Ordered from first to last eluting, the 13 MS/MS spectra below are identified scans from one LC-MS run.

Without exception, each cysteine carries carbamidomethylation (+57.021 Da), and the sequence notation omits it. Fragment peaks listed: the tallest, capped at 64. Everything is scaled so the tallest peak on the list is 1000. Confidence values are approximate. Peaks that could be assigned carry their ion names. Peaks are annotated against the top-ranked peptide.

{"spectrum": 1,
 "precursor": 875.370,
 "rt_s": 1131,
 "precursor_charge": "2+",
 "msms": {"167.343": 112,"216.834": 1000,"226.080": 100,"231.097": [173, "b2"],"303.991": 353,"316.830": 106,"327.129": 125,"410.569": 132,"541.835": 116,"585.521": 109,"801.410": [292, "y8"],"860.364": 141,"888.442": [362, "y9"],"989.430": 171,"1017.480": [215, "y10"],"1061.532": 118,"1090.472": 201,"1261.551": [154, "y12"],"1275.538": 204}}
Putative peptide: TEEEDEESPDAQTAAK (probable)
Modifications: none
Chemical formula: C69H108N18O35

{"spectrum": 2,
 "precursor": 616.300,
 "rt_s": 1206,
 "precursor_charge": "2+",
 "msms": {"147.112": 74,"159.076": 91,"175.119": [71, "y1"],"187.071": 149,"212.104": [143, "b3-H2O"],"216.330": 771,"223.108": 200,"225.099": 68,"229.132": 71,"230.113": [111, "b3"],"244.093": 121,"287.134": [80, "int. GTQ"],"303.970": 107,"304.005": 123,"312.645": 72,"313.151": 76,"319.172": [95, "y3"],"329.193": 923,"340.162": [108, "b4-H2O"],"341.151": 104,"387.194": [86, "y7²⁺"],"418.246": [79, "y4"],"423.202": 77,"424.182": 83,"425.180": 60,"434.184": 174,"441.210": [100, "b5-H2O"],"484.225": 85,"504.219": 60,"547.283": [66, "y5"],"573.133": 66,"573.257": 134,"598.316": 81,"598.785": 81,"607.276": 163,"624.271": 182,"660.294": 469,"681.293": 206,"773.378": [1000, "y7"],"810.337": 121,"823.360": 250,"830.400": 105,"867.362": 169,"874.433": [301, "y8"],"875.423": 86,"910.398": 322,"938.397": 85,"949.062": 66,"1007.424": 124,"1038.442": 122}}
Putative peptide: AGTQTPEEVGSR (secure)
Modifications: none
Chemical formula: C49H82N16O21

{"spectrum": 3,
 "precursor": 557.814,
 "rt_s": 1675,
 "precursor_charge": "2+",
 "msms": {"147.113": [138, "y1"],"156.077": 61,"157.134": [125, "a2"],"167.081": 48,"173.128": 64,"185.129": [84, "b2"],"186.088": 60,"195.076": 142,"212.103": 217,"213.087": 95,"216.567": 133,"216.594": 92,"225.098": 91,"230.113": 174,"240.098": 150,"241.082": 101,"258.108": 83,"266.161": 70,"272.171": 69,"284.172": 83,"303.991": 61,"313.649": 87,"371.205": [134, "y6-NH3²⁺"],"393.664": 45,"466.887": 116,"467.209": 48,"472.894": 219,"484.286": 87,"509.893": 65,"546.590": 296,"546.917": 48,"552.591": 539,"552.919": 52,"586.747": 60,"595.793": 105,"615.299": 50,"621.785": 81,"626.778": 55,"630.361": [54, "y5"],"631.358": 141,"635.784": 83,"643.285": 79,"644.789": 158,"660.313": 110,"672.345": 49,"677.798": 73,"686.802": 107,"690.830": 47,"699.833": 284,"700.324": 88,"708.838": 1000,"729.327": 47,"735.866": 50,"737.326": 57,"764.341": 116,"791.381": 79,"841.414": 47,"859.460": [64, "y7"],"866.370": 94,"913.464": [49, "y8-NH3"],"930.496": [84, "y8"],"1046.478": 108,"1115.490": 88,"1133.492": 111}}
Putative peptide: ALATQLNQQK (probable)
Modifications: none
Chemical formula: C47H83N15O16

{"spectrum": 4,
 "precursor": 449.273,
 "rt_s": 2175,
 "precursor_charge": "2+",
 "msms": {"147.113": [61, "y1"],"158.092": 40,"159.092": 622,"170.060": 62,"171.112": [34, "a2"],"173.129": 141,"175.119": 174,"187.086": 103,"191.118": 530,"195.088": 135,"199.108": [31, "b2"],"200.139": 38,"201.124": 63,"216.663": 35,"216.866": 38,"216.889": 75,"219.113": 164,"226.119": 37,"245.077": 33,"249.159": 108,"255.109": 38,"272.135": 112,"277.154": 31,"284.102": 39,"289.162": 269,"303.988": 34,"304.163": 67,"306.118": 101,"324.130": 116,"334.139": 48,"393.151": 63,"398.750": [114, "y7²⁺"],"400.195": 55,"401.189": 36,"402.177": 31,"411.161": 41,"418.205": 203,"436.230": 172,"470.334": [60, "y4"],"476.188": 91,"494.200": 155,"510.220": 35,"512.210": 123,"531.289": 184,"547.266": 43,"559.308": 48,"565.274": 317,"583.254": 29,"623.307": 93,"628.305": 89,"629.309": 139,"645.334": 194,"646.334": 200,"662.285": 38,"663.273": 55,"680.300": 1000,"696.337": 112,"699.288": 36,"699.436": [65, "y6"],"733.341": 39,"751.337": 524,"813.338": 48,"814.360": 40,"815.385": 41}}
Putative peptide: TPTQPLLK (probable)
Modifications: none
Chemical formula: C41H72N10O12
Probable second peptide in the scan: HGESTWNLENR (3+, m/z 448.21): y1 175.119, b2 195.088, y2 289.162, b3 324.130, b4 411.161, y3 418.205, b5 512.210, y4 531.289, y5 645.334

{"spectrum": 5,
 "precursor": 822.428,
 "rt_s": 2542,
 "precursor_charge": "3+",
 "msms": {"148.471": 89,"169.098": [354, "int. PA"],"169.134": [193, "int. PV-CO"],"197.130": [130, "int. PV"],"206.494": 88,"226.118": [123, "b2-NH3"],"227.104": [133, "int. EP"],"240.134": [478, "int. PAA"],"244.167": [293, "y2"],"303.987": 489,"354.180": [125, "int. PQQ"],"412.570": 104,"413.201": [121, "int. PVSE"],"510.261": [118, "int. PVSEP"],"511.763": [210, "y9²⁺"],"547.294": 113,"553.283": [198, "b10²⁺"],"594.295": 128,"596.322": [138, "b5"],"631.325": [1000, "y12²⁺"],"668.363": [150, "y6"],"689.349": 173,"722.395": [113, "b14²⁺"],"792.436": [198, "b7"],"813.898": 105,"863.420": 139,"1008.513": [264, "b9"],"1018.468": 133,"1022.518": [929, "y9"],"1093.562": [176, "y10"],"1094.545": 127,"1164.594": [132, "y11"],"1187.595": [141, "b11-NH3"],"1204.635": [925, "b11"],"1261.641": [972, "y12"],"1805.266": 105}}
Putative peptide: NKPQQPVSEPVPAAPEQPTPEPK (probable)
Modifications: none
Chemical formula: C109H173N29O36

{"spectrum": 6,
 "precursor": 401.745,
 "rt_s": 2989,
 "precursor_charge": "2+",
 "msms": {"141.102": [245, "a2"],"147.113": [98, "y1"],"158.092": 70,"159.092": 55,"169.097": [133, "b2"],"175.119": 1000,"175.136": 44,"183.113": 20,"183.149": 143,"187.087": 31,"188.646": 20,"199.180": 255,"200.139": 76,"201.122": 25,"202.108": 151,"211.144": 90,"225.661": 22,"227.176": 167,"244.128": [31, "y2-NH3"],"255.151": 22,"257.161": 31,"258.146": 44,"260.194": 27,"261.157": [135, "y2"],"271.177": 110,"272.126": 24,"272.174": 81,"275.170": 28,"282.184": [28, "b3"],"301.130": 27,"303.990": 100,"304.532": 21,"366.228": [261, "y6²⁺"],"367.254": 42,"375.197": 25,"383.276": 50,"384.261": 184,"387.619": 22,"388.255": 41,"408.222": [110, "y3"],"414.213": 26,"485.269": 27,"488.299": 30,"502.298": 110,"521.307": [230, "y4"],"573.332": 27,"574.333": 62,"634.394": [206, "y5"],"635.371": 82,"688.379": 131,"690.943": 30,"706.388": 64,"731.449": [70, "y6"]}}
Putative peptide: APILFNK (secure)
Modifications: none
Chemical formula: C39H63N9O9

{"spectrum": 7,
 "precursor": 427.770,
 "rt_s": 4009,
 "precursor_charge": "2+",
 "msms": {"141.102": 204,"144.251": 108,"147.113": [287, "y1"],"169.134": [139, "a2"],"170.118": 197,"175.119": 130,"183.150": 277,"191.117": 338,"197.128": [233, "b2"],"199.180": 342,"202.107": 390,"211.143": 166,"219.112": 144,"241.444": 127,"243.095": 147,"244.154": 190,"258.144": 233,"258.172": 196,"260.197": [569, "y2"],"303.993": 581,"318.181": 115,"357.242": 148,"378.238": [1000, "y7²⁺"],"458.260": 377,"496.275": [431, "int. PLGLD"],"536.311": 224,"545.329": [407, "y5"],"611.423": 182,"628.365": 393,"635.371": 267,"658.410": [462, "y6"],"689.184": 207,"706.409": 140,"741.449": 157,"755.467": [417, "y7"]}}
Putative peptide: VPLGLDLK (secure)
Modifications: none
Chemical formula: C40H71N9O11

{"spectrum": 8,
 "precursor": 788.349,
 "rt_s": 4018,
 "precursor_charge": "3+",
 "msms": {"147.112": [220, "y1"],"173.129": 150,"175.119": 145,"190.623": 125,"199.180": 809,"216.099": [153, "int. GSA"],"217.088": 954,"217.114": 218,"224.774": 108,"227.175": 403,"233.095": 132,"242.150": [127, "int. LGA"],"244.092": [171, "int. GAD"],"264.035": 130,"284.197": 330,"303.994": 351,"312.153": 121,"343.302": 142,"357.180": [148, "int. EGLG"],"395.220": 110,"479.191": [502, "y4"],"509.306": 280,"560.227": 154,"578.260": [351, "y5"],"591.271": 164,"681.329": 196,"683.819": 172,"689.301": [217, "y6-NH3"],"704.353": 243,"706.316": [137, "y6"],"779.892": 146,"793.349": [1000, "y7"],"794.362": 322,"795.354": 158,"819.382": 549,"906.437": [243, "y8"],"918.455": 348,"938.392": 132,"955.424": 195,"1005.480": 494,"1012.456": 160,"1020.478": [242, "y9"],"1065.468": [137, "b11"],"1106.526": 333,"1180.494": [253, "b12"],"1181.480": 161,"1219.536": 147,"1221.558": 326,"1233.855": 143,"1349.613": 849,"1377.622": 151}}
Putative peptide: MGSAYQEGLGADYNLSQVCDGK (probable)
Modifications: only the fixed ones
Chemical formula: C98H151N27O37S2

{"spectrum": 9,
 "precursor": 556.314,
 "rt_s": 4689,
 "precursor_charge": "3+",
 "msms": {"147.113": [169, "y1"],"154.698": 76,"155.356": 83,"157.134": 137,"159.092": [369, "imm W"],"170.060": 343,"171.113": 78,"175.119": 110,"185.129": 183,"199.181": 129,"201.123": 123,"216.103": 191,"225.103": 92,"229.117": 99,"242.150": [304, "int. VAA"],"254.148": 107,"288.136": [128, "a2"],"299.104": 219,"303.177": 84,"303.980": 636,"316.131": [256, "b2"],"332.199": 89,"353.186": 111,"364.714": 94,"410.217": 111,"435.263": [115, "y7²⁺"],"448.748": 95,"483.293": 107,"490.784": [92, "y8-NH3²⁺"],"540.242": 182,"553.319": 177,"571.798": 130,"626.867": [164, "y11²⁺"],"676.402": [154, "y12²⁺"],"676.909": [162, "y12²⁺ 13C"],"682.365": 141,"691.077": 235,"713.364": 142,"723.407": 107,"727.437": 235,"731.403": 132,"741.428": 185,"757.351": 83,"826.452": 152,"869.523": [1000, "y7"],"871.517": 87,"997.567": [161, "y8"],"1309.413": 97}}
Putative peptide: WEVAALQPQLRIDK (probable)
Modifications: none
Chemical formula: C76H123N21O21

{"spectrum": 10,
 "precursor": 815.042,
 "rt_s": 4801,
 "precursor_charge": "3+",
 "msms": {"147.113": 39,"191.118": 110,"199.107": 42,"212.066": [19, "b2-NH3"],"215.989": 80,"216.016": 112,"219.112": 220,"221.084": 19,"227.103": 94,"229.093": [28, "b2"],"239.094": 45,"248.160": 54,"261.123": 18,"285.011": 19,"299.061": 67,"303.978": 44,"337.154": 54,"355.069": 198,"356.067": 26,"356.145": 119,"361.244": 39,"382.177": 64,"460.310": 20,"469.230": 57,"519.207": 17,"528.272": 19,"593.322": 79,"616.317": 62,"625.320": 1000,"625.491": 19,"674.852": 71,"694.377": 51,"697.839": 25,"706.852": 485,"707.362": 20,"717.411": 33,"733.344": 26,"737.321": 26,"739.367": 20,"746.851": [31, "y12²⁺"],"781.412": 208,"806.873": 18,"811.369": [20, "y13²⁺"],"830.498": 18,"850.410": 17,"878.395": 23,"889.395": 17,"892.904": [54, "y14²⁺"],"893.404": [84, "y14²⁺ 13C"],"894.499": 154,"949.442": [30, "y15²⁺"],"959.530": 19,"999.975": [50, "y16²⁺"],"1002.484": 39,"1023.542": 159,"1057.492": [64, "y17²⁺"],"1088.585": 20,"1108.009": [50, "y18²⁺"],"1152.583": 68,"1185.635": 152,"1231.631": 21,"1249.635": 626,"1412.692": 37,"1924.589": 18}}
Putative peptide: NNTDTLYEVVCLESESERER (probable)
Modifications: only the fixed ones
Chemical formula: C99H159N29O41S
Probable second peptide in the scan: AFYPEEISSM(+15.99)VLTK (2+, m/z 815.91): y1 147.113, b2 219.112, y2 248.160, y3 361.244, b3 382.177, y4 460.310, y6 694.377, y7 781.412, y10 1152.583, y11 1249.635, y12 1412.692

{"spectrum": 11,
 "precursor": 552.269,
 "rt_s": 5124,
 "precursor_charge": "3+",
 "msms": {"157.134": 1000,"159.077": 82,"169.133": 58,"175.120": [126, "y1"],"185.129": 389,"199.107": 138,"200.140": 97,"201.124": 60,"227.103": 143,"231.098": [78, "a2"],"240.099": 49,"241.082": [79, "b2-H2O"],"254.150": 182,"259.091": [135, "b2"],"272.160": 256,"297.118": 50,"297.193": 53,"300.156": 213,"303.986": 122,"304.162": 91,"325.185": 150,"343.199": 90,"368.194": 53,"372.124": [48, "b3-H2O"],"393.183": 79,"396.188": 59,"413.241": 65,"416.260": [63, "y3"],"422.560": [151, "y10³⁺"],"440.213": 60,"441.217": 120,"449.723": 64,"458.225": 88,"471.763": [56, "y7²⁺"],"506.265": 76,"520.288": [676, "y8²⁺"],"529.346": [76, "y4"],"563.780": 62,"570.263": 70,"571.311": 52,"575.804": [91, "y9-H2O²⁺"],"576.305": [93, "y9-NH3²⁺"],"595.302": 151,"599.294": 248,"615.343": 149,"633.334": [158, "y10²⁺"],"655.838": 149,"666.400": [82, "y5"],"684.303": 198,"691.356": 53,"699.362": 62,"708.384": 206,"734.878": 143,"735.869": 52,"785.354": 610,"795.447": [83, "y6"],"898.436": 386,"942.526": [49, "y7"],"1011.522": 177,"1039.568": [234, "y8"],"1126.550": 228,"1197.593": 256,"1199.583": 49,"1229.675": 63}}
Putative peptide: EEMPEPFEHLLQR (secure)
Modifications: none
Chemical formula: C73H111N19O23S
Probable second peptide in the scan: ALSAIADLLTNEHER (3+, m/z 551.62): b2 185.129, b3 272.160, y2 304.162, b4 343.199, y3 441.217, y4 570.263, y5 684.303, y6 785.354, y7 898.436, y8 1011.522, y9 1126.550, y10 1197.593

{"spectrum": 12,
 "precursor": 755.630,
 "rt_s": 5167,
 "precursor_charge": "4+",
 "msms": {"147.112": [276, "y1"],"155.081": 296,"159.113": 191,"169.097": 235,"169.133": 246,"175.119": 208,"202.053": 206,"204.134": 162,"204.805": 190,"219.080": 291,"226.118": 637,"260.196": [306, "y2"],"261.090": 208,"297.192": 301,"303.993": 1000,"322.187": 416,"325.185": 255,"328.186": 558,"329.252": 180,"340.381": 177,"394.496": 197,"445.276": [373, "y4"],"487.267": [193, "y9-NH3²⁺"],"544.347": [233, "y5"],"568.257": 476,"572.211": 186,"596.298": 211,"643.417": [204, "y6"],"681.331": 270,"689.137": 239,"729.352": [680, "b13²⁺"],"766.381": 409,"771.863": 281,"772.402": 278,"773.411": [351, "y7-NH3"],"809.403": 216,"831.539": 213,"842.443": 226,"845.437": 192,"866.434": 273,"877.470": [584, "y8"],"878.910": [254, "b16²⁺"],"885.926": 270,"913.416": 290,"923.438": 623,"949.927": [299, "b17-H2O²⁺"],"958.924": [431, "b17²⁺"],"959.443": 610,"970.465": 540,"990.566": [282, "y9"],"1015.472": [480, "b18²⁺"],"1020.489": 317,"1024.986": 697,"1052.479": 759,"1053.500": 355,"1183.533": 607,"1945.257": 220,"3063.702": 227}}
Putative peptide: IQHSITAQDHQPTPDSCIISM(+15.99)VVGQLK (probable)
Modifications: oxidation on M21
Chemical formula: C128H211N37O43S2

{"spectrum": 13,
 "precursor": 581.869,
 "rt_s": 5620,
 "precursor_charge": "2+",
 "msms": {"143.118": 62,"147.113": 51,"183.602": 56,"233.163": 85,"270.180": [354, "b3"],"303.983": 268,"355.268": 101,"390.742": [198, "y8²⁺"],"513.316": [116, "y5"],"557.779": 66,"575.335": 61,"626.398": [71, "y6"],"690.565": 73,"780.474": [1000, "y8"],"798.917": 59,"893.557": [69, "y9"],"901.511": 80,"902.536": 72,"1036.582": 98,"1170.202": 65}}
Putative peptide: VGILPGLGALPR (probable)
Modifications: none
Chemical formula: C54H95N15O13

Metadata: The sample was sourced from Bos taurus. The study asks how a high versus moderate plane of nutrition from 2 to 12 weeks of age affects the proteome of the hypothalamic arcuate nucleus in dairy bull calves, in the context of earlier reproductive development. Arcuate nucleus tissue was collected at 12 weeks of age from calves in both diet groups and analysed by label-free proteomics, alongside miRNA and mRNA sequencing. Sample conditions: material: hypothalamic arcuate nucleus. Proteins were subjected to digestion with trypsin. Recorded with HCD fragmentation (instrument: Q Exactive HF).